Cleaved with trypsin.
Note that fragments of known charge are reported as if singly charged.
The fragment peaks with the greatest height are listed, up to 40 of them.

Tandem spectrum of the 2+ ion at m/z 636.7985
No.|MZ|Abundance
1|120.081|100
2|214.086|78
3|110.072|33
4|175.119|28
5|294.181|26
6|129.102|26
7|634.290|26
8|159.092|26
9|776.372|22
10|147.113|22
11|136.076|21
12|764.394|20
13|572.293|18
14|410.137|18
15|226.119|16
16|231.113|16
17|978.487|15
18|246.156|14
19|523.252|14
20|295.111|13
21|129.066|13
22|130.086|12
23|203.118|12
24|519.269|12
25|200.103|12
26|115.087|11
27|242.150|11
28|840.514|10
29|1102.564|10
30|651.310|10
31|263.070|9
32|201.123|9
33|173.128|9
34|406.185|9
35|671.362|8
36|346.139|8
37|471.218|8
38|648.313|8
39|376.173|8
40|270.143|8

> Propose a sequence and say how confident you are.
#1 FM[Oxidation]DVLQNDFK, 0.99

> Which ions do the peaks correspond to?
imm. F = 120.081, y(1)-H2O = 129.102, y(1)-NH3 = 130.086, y(1) = 147.113, b(2)-CH4SO = 231.113, y(2) = 294.181, b(2) = 295.111, b(3)-CH4SO = 346.139, b(3) = 410.137, int(LQND) = 471.218, y(4) = 523.252, y(5) = 651.310, y(6) = 764.394, y(8) = 978.487